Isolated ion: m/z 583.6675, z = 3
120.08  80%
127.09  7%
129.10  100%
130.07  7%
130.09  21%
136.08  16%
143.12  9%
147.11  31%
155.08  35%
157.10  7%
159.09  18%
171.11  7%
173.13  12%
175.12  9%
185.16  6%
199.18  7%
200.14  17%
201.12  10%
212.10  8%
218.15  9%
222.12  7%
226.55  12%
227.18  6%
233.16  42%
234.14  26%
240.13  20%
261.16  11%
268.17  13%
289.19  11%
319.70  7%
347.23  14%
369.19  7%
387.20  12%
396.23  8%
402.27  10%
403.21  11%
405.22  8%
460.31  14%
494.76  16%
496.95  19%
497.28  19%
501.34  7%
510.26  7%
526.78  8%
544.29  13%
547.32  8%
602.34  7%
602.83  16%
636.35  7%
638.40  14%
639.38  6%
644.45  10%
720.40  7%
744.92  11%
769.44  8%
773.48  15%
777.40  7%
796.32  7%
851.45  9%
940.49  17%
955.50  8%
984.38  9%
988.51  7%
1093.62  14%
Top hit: IFPGIQGGPLMHVIAAK
Confidence: confident
Calculated mass: 1747.9807 Da | Precursor mass error: -0.0 ppm | Share of listed intensity explained: 54% | Organism: Fervidobacterium pennivorans | Neutral mass: 1747.981 Da | Peptide ends: one end was not made by the enzyme
Ion assignments:
120.08  80% = immonium F
127.09  7% = ?
129.10  100% = y1-H2O
130.07  7% = ?
130.09  21% = y1-NH3
136.08  16% = ?
143.12  9% = ?
147.11  31% = y1
155.08  35% = ?
157.10  7% = ?
159.09  18% = ?
171.11  7% = ?
173.13  12% = ?
175.12  9% = ?
185.16  6% = ?
199.18  7% = ?
200.14  17% = y2-H2O
201.12  10% = y2-NH3
212.10  8% = int GGP
218.15  9% = y2
222.12  7% = ?
226.55  12% = ?
227.18  6% = ?
233.16  42% = a2
234.14  26% = ?
240.13  20% = ?
261.16  11% = b2
268.17  13% = int PGI
289.19  11% = y3
319.70  7% = y6^2
347.23  14% = ?
369.19  7% = ?
387.20  12% = ?
396.23  8% = int PGIQ
402.27  10% = y4
403.21  11% = ?
405.22  8% = ?
460.31  14% = ?
494.76  16% = ?
496.95  19% = y15^3
497.28  19% = y15^3 13C
501.34  7% = y5
510.26  7% = int PGIQGG
526.78  8% = ?
544.29  13% = ?
547.32  8% = y11^2
602.34  7% = ?
602.83  16% = y12-NH3^2
636.35  7% = ?
638.40  14% = y6
639.38  6% = ?
644.45  10% = ?
720.40  7% = ?
744.92  11% = y15^2
769.44  8% = y7
773.48  15% = ?
777.40  7% = ?
796.32  7% = ?
851.45  9% = ?
940.49  17% = ?
955.50  8% = ?
984.38  9% = ?
988.51  7% = ?
1093.62  14% = y11

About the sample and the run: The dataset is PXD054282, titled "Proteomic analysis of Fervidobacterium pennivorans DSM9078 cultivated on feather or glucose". In terms of species, the sample is from Fervidobacterium pennivorans DSM 9078. Conditions of this sample: strain: DSM 9078; genome: CP003260. The proteins underwent trypsin digestion. Spectra from Orbitrap Exploris 480.